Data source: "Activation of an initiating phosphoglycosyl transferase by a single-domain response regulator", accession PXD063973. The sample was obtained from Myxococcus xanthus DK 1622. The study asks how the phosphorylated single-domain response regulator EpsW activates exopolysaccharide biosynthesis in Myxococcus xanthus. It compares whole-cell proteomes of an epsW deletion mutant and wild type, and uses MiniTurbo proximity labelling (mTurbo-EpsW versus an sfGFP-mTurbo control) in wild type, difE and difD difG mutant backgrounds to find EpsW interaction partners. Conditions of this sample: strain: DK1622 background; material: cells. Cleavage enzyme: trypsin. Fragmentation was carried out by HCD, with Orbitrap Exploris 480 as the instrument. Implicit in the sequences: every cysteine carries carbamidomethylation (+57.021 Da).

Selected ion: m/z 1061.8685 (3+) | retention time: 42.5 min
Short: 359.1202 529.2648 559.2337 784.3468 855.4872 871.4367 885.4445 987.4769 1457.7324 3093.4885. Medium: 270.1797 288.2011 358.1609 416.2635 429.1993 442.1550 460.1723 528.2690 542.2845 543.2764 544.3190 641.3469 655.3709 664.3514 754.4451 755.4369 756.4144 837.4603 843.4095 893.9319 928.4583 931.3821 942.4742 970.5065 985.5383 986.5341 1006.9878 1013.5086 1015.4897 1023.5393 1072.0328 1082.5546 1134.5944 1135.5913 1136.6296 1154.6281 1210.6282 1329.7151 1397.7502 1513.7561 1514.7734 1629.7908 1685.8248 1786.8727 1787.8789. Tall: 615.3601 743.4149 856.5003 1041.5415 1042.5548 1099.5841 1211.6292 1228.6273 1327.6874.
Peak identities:
270.1797,b3
288.2011,y2
358.1609,internal VEE
359.1202,internal GN[+0.9840]GE
416.2635,y3
429.1993,internal AVEE
528.2690,b5
544.3190,y4
615.3601,y5
641.3469,b6
664.3514,y12 2+
743.4149,y6
754.4451,b7
837.4603,b8-H2O
843.4095,y16 2+
855.4872,b8
856.5003,y7
893.9319,y17 2+
970.5065,b9
985.5383,y8
986.5341,y8 isotope
1006.9878,y19-NH3 2+
1015.4897,y19 2+
1023.5393,b10-H2O
1041.5415,b10
1042.5548,y9
1072.0328,y20 2+
1082.5546,y10-NH3
1099.5841,y10
1136.6296,b11-H2O
1154.6281,b11
1210.6282,y11-H2O
1211.6292,b12
1228.6273,y11
1327.6874,y12
1397.7502,b13
1457.7324,y27 2+
1513.7561,y14
1685.8248,y16
1786.8727,y17
1787.8789,y17 isotope
Rank 1: VAVEELLTDALGWTGN[+0.9840]GEVEGGELQAQQLR - probable, 95%
Modifications: deamidation on N16
Monoisotopic mass: 3182.5732 Da
Error: +3.3 ppm
Cleavages seen: 23 of 29
Source protein: Uncharacterized protein (MXAN_6910, Q1CX49)
Protein positions: 104-133
Species: Myxococcus xanthus
Neutral mass: 3182.584 Da
Stretches of unproven order: V1-V3, G15-N16, G17-E18, L29-R30